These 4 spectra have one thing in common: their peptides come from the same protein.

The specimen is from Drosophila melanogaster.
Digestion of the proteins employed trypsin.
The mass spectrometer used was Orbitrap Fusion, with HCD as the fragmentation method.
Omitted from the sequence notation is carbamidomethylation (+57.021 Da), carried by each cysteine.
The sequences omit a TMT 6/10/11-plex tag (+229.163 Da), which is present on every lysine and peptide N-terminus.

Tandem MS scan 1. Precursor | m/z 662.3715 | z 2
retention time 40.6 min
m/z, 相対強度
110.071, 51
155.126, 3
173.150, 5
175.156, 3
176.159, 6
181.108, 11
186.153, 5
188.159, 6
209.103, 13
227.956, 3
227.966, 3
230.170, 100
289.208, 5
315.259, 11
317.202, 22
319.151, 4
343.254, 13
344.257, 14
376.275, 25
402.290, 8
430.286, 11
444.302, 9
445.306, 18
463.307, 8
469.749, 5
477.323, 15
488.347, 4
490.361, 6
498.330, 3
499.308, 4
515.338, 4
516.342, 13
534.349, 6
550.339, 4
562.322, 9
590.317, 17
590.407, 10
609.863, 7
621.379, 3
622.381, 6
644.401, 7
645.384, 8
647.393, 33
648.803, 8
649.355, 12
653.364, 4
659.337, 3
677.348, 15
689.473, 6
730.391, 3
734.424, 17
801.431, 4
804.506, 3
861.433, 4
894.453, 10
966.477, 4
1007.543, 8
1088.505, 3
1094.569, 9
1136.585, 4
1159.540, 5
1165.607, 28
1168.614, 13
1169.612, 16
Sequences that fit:
  SLCSPSSK	0.99
Fragment annotation: 376.275 -> y1 +K | 463.307 -> y2 +S | 550.339 -> y3 +S | 647.393 -> y4 +P | 734.424 -> y5 +S | 894.453 -> y6 +C | 1007.543 -> y7 +L | 317.202 -> b1 +S | 430.286 -> b2 +L | 590.317 -> b3 +C | 677.348 -> b4 +S | 861.433 -> b6 +PS | 659.337 -> b4-H2O | 289.208 -> a1 | 402.290 -> a2 | 562.322 -> a3 | 649.355 -> a4 | 653.364 -> parent-H2O 2+ | 230.170 -> cleaved tag

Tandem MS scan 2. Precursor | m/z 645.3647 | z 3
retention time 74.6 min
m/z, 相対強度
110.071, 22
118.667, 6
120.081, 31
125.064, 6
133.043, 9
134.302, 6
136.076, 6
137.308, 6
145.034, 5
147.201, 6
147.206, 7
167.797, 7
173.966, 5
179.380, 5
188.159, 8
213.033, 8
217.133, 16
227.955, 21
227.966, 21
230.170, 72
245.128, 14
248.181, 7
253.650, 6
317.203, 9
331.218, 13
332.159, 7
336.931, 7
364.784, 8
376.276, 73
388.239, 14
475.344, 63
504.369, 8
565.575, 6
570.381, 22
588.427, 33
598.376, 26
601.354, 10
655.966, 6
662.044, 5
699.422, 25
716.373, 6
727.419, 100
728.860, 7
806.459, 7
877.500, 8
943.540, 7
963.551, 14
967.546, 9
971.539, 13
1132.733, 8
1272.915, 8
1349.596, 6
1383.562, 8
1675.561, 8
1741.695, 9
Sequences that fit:
  TGPLEPFSCQLVK	0.99
Fragment annotation: 376.276 -> y1 +K | 475.344 -> y2 +V | 588.427 -> y3 +L | 963.551 -> y6 +SCQ | 331.218 -> b1 +T | 388.239 -> b2 +G | 598.376 -> b4 +PL | 727.419 -> b5 +E | 971.539 -> b7 +PF | 806.459 -> b6-H2O | 570.381 -> a4 | 699.422 -> a5 | 943.540 -> a7 | 967.546 -> parent 2+ | 217.133 -> int. PF-CO | 245.128 -> int. PF | 332.159 -> int. PFS | 120.081 -> F immonium | 133.043 -> C(cam) immonium | 230.170 -> cleaved tag

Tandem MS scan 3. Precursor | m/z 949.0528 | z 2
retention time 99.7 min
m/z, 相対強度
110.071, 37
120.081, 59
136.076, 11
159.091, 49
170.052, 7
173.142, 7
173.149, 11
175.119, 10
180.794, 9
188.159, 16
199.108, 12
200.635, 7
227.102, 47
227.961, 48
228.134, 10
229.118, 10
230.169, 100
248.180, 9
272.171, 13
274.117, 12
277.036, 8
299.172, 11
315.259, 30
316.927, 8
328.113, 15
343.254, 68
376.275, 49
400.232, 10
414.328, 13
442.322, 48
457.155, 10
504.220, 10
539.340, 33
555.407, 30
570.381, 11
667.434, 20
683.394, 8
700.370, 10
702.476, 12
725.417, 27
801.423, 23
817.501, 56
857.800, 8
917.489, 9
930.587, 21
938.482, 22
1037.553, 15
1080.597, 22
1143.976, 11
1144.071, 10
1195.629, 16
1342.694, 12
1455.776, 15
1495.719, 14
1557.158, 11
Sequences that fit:
  LVLFDINQWYK	0.99
Fragment annotation: 376.275 -> y1 +K | 539.340 -> y2 +Y | 725.417 -> y3 +W | 1080.597 -> y6 +INQ | 1195.629 -> y7 +D | 1342.694 -> y8 +F | 1455.776 -> y9 +L | 343.254 -> b1 +L | 442.322 -> b2 +V | 555.407 -> b3 +L | 702.476 -> b4 +F | 817.501 -> b5 +D | 930.587 -> b6 +I | 315.259 -> a1 | 414.328 -> a2 | 228.134 -> int. IN | 229.118 -> int. DI | 120.081 -> F immonium | 136.076 -> Y immonium | 159.091 -> W immonium | 230.169 -> cleaved tag

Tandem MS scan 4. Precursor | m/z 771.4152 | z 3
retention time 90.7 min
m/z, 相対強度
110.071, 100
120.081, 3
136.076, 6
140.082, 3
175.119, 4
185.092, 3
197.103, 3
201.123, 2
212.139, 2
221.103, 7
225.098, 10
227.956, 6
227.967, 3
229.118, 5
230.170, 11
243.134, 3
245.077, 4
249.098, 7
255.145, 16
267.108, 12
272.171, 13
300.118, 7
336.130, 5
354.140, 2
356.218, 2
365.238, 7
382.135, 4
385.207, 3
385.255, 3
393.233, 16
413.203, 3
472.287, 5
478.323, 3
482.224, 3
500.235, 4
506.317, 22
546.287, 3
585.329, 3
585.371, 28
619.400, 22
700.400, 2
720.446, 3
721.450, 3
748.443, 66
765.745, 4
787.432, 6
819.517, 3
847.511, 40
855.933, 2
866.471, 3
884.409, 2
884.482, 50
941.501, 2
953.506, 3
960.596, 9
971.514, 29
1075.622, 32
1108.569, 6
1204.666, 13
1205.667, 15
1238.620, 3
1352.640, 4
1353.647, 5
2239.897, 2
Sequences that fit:
  YLLEVIDEHSPSDLSLPR	0.99
Fragment annotation: 175.119 -> y1 +R | 272.171 -> y2 +P | 385.255 -> y3 +L | 472.287 -> y4 +S | 585.371 -> y5 +L | 700.400 -> y6 +D | 787.432 -> y7 +S | 884.482 -> y8 +P | 971.514 -> y9 +S | 1108.569 -> y10 +H | 1352.640 -> y12 +DE | 393.233 -> b1 +Y | 506.317 -> b2 +L | 619.400 -> b3 +L | 748.443 -> b4 +E | 847.511 -> b5 +V | 960.596 -> b6 +I | 1075.622 -> b7 +D | 1204.666 -> b8 +E | 255.145 -> y2-NH3 | 866.471 -> y8-H2O | 953.506 -> y9-H2O | 365.238 -> a1 | 478.323 -> a2 | 720.446 -> a4 | 819.517 -> a5 | 765.745 -> parent-NH3 3+ | 185.092 -> int. SP | 197.103 -> int. HS-CO | 201.123 -> int. LS | 225.098 -> int. HS | 229.118 -> int. EV | 243.134 -> int. LE | 245.077 -> int. DE | 249.098 -> int. EH-H2O | 267.108 -> int. EH | 300.118 -> int. PSD | 336.130 -> int. EHS-H2O | 354.140 -> int. EHS | 356.218 -> int. LLE | 382.135 -> int. DEH | 413.203 -> int. PSDL | 500.235 -> int. PSDLS | 110.071 -> H immonium | 136.076 -> Y immonium | 230.170 -> cleaved tag | 1205.667 -> b8 iso1 | 1353.647 -> y12 iso1

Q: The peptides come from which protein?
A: Protein ELYS homolog (Elys, Q9VWE6).